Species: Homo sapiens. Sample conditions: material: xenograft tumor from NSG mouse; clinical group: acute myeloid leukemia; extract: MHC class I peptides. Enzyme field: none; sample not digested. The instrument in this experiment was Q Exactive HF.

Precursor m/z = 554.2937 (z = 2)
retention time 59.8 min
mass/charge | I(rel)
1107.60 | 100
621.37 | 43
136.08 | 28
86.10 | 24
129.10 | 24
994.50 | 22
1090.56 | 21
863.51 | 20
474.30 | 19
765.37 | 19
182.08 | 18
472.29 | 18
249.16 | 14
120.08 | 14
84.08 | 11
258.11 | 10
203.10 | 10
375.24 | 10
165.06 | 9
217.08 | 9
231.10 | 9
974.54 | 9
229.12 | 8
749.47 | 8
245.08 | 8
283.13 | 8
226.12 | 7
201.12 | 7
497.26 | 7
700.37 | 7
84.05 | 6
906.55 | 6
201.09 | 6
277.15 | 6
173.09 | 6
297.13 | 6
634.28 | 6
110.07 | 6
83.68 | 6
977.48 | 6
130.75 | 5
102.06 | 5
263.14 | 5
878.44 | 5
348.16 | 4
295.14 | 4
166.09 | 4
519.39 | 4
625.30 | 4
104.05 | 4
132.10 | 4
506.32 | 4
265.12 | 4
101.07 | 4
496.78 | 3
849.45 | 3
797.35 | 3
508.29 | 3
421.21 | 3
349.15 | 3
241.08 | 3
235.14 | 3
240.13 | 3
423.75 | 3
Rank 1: DENKFVSRL
Confidence in the match: very high
Mass error: +0.7 ppm; Explained intensity: 30%; Backbone bonds with an ion: 7 of 8; From protein: Lymphocyte antigen 75 (LY75, O60449); Protein positions: 1579-1587; Taxon: Homo sapiens
Matched peaks: 84.05 = imm(E-H2O), 84.08 = imm(K-NH3), 86.10 = imm(L/I), 102.06 = imm(E), 120.08 = imm(F), 132.10 = y1, 217.08 = a2, 245.08 = b2, 375.24 = y3, 423.75 = y7-NH3^2+, 474.30 = y4, 496.78 = y8^2+, 621.37 = y5, 634.28 = b5, 749.47 = y6, 863.51 = y7, 974.54 = y8-H2O